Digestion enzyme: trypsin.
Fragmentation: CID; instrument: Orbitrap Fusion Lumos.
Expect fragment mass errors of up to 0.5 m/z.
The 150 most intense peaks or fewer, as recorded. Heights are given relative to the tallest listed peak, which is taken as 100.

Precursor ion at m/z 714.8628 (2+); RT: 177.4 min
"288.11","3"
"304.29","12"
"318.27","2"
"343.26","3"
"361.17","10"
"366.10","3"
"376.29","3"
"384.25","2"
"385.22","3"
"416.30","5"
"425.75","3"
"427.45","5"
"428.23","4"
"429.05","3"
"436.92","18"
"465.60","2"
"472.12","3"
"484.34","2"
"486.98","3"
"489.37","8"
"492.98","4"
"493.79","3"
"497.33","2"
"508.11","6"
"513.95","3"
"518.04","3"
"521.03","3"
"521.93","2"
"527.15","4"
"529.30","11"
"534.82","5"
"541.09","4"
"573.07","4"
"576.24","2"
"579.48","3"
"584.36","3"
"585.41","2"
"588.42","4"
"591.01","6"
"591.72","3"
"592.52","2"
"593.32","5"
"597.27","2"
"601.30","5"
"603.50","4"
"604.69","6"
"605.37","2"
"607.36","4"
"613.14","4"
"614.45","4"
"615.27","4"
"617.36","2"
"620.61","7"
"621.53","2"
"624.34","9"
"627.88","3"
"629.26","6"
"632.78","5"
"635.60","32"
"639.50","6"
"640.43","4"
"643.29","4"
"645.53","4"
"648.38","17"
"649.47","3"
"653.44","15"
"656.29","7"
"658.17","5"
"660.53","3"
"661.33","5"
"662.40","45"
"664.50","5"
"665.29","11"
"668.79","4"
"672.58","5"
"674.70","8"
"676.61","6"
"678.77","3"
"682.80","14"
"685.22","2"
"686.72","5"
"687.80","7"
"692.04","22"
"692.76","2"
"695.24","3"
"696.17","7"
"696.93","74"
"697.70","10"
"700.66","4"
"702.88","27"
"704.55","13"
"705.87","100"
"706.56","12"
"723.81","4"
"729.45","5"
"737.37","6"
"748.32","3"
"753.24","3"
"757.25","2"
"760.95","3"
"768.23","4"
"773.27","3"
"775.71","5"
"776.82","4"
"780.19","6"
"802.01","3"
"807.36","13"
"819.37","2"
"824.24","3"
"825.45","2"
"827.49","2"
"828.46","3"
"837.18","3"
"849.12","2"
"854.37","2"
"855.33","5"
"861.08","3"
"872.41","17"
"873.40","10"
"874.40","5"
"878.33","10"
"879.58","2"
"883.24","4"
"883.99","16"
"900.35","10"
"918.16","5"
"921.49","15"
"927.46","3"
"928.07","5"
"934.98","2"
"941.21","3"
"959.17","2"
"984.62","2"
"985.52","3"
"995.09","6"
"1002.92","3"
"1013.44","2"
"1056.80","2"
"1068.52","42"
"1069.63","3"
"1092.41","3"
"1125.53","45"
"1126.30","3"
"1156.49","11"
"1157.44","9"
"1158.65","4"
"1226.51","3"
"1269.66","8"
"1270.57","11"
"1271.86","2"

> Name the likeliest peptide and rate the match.
[TMT6plex]-SVLYDNFGPTS (confidence 99%)

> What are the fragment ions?
304.29 -> y_3 | 361.17 -> y_4 | 737.37 -> y_7 | 900.35 -> y_8 | 1013.44 -> y_9 | 416.30 -> b_2 | 529.30 -> b_3 | 807.36 -> b_5 | 921.49 -> b_6 | 1068.52 -> b_7 | 1125.53 -> b_8 | 705.87 -> parent-H2O²⁺ | 1069.63 -> b_7+i

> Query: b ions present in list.
b2, b3, b5, b6, b7 and b8.

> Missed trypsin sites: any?
Count: 0.